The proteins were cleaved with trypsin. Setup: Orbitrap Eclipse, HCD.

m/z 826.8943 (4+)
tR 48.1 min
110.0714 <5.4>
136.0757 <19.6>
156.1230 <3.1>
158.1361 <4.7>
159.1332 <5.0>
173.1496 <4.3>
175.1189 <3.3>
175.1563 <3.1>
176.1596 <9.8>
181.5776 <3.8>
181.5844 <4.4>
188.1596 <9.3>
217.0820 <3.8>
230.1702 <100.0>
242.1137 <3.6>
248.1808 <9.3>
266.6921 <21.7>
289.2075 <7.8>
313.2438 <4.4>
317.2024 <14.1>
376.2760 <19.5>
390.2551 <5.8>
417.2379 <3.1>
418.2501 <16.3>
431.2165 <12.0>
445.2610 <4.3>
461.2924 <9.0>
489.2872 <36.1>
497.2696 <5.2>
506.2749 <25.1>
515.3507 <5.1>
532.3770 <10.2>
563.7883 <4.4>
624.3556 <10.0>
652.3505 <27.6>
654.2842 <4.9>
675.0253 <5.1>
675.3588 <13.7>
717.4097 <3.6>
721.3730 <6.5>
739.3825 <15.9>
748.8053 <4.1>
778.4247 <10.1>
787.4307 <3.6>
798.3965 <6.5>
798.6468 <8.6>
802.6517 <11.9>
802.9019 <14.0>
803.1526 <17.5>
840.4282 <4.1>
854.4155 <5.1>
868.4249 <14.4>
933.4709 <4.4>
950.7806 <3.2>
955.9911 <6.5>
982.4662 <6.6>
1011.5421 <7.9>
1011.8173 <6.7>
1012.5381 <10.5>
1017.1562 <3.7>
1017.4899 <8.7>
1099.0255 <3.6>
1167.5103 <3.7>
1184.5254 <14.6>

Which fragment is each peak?
136.0757 imm Y, 217.0820 int SE, 230.1702 whole tag, 266.6921 y2^2, 289.2075 a1, 317.2024 b1, 376.2760 y1, 390.2551 a2, 418.2501 b2, 461.2924 a3, 489.2872 b3, 497.2696 y6-18^2, 506.2749 y6^2, 515.3507 y2-17, 532.3770 y2, 563.7883 y7^2, 624.3556 a4, 652.3505 b4, 717.4097 y4-17, 721.3730 b5-18, 739.3825 b5, 840.4282 a6, 868.4249 b6, 982.4662 b7, 1011.5421 y6, 1167.5103 b9-17, 1184.5254 b9

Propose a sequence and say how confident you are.
1) [TMT6plex]-STAYSENSDIS[Phospho]NNK[TMT6plex]EDYNSDRK[TMT6plex] [high]